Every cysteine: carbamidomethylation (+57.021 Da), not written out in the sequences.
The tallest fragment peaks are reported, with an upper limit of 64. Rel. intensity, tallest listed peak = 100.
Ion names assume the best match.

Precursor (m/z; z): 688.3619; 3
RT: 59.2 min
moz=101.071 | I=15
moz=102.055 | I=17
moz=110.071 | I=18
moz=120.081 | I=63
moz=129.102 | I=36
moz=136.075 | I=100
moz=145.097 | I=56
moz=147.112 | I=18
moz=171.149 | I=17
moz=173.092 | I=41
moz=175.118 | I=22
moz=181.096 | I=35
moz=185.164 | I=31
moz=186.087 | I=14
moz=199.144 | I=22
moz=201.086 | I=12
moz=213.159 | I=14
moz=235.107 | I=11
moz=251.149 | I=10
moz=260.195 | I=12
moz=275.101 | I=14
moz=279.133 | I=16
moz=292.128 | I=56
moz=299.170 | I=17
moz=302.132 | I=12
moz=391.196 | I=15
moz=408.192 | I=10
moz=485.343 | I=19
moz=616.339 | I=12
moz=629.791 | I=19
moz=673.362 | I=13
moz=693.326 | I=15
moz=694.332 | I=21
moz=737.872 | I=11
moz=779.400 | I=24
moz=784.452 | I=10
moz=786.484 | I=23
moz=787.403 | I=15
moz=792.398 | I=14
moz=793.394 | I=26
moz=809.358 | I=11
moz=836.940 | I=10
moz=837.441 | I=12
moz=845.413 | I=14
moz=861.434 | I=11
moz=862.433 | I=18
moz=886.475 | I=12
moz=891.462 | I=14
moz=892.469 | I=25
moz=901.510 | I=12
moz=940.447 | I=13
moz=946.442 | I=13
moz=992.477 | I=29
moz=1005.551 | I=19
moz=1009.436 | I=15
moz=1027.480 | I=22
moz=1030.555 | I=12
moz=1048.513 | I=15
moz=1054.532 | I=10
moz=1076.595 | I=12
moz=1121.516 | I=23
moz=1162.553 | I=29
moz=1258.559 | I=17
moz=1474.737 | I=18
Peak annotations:
m/z 136.075: imm Y
m/z 120.081: imm F
m/z 292.128: b2
m/z 129.102: y1-H2O
m/z 1162.553: b10
m/z 786.484: y7
m/z 485.343: y4
m/z 147.112: y1
m/z 1474.737: y13
m/z 102.055: imm E
m/z 101.071: imm Q
m/z 787.403: y14 2+
m/z 391.196: b3
m/z 275.101: b2-NH3
m/z 886.475: y16 2+
m/z 1030.555: y9
m/z 837.441: y15 2+ iso1
m/z 901.510: y8
m/z 737.872: y13 2+
m/z 836.940: y15 2+
Peptide call: YQVVVSEDLEDGPFPIKK (secure)
Mods: none; Chemical formula: C95H147N21O30; Monoisotopic mass: 2062.0623 Da; Backbone bonds with an ion: 9 of 17; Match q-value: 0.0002; Neutral mass: 2062.064 Da; Stretches of unproven order: Y1-Q2, S6-L9, G12-F14, P15-K17
Probably mixed in: HIGMSPADAEFQYLDNVR, 3+, precursor 688.33. Ions: y1 175.118, b2 251.149, y5 616.339, b7 694.332, y6 779.400, b8 809.358, b10 1009.436, y8 1054.532

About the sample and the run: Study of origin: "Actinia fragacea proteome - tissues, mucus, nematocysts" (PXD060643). Taxon: Actinia fragacea. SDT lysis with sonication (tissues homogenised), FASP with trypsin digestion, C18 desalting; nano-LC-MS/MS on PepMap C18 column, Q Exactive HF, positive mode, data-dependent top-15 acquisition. Proteolysis was carried out with trypsin. The spectra were recorded on Q Exactive HF.